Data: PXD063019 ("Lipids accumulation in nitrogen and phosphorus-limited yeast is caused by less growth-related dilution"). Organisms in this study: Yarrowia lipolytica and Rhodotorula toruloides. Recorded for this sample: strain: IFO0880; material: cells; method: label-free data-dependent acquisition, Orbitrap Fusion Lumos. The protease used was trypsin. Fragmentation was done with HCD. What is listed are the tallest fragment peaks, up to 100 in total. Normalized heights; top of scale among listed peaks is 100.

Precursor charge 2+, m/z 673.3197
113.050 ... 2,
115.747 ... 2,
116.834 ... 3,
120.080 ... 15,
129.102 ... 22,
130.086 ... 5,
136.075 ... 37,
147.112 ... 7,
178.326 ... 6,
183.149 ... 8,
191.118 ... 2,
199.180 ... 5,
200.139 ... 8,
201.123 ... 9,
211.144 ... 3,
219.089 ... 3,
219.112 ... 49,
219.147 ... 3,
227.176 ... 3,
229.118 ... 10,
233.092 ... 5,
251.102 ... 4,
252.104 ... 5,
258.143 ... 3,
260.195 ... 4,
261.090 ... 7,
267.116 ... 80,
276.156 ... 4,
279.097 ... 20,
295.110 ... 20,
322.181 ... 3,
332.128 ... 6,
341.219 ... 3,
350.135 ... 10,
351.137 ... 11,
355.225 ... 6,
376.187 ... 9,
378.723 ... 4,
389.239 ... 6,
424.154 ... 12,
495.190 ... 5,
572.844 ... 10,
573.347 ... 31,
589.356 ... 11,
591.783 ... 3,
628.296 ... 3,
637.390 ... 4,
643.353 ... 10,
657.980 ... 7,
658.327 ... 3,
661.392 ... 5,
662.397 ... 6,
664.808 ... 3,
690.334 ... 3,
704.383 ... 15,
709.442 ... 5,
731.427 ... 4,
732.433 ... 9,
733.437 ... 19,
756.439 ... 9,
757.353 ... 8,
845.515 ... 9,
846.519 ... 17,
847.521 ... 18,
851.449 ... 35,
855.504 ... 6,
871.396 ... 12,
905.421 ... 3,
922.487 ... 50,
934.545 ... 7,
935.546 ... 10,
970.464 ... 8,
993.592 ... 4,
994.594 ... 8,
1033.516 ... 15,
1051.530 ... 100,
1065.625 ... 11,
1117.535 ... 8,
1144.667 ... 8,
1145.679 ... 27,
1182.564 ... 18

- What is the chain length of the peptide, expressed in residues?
  The peptide is 11 residues long.

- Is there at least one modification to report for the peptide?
  Nope.

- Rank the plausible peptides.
  YMEAFDSLLEK
Confidence in the match: 99%

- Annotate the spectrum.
  * 1051.53 = y9
* 267.12 = a2
* 922.49 = y8
* 219.11 = AF internal
* 136.08 = imm(Y)
* 851.45 = y7
* 129.10 = y1-H2O
* 295.11 = b2
* 1182.56 = y10
* 120.08 = imm(F)
* 704.38 = y6
* 1033.52 = y9-H2O
* 424.15 = b3
* 589.36 = y5
* 350.14 = FDS internal
* 201.12 = SL internal
* 147.11 = y1
* 261.09 = ME internal
* 332.13 = MEA internal
* 389.24 = y3
* 495.19 = b4
* 199.18 = LL-CO internal
* 130.09 = y1-NH3
* 276.16 = y2
* 664.81 = precursor-NH3^2
* 258.14 = y2-H2O
* 227.18 = LL internal
* 591.78 = y10^2
* 191.12 = AF-CO internal

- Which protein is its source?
  rRNA adenine N(6)-methyltransferase (FGENESH: predicted gene_16.130, A0A0K3CQG8, Rhodotorula toruloides), residues 143 to 153.

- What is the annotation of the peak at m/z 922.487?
  Peak m/z 922.487 -> y8: the last 8 residues (AFDSLLEK), charge 1+.

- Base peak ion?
  The signal at m/z 1051.530 is annotated y9: the last 9 residues (EAFDSLLEK), charge 1+.

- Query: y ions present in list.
  y1, y2, y3, y5, y6, y7, y8, y9 and y10.